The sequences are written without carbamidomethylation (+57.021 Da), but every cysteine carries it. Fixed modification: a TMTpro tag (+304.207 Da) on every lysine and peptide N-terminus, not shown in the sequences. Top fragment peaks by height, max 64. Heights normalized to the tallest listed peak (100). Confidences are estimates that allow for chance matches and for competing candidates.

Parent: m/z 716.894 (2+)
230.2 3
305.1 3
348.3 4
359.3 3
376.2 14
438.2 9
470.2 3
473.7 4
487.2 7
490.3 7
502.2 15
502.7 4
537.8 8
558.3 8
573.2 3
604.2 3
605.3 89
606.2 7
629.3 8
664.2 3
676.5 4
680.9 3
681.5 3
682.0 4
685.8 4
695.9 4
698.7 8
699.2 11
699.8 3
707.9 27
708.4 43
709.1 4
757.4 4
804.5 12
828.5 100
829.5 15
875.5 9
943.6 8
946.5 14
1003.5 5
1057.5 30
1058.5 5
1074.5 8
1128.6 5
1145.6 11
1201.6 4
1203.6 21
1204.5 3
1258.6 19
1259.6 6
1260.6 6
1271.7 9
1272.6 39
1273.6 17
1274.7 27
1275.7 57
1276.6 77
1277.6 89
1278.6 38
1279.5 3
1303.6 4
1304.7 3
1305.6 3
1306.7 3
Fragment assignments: 359.3: y3 +ALR | 487.2: y5 +GA | 558.3: y6 +A | 757.4: y8 +QA | 828.5: y9 +A | 943.6: y10 +D | 1057.5: y11 +N | 376.2: b1 +A | 490.3: b2 +N | 605.3: b3 +D | 676.5: b4 +A | 804.5: b5 +Q | 875.5: b6 +A | 946.5: b7 +A | 1003.5: b8 +G | 1074.5: b9 +A | 1145.6: b10 +A | 1258.6: b11 +L | 1128.6: b10-17 | 348.3: a1 | 707.9: precursor-18^2 | 606.2: b3 iso1 | 829.5: y9 iso1 | 1058.5: y11 iso1 | 1259.6: b11 iso1
Putative peptide: ANDAQAAGAALR
Assignment confidence: 0.99
Theoretical neutral mass: 1431.7755 Da
Matched intensity: 43%
Backbone bonds with an ion: 11 of 11
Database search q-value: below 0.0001
Protein: Sporulation associated protein (KY5_3856, A0A291QBM6)
Position in protein: 330-341
Species: Streptomyces formicae
Neutral mass: 1431.773 Da

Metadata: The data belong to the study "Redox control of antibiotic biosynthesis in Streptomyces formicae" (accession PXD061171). Taxonomy: Streptomyces formicae. The sample: material: whole-cell biomass; medium: SFM agar; time: 5 days growth. The digestion used trypsin. The mass spectrometer used was Orbitrap Eclipse, with CID as the fragmentation method. Fragments were measured at unit resolution, so match them within 0.5 m/z.